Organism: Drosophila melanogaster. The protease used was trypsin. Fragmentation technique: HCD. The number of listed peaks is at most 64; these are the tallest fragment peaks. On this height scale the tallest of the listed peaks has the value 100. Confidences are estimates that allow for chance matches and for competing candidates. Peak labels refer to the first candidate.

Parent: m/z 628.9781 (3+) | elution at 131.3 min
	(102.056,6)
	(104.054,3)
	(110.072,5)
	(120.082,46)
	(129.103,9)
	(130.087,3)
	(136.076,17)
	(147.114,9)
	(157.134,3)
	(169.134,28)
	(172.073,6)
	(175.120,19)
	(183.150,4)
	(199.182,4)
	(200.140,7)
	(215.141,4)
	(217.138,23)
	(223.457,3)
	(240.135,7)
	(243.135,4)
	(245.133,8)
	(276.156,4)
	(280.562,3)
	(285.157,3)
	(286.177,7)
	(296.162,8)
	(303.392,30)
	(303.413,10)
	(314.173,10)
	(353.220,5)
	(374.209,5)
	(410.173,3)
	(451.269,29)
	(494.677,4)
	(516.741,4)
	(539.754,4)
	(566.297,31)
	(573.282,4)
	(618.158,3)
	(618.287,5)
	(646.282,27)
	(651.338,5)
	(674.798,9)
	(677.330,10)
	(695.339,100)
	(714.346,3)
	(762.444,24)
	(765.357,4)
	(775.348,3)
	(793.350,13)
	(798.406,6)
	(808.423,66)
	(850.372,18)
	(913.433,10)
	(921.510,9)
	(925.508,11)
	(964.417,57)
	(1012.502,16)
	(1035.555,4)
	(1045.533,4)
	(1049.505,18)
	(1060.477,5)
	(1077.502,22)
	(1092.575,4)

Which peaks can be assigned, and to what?
m/z 175.120: y1
m/z 451.269: y3
m/z 566.297: y4
m/z 695.339: y5
m/z 808.423: y6
m/z 921.510: y7
m/z 1035.555: y8
m/z 1092.575: y9
m/z 646.282: b6
m/z 793.350: b7
m/z 850.372: b8
m/z 964.417: b9
m/z 1077.502: b10
m/z 677.330: y5-H2O
m/z 775.348: b7-H2O
m/z 1060.477: b10-NH3
m/z 618.287: a6
m/z 765.357: a7
m/z 1049.505: a10
m/z 172.073: internal-GN
m/z 215.141: internal-IE-CO
m/z 243.135: internal-IE
m/z 285.157: internal-GNL
m/z 102.056: imm(E)
m/z 120.082: imm(F)
m/z 136.076: imm(Y)

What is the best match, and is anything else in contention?
SREGSEFGNLIEDYIR (99%)
Probable co-eluting peptide: LMVDFFVEEK (2+), giving y1 147.114, b2 245.133, y2 276.156, y5 651.338, y6 798.406, y7 913.433, y8 1012.502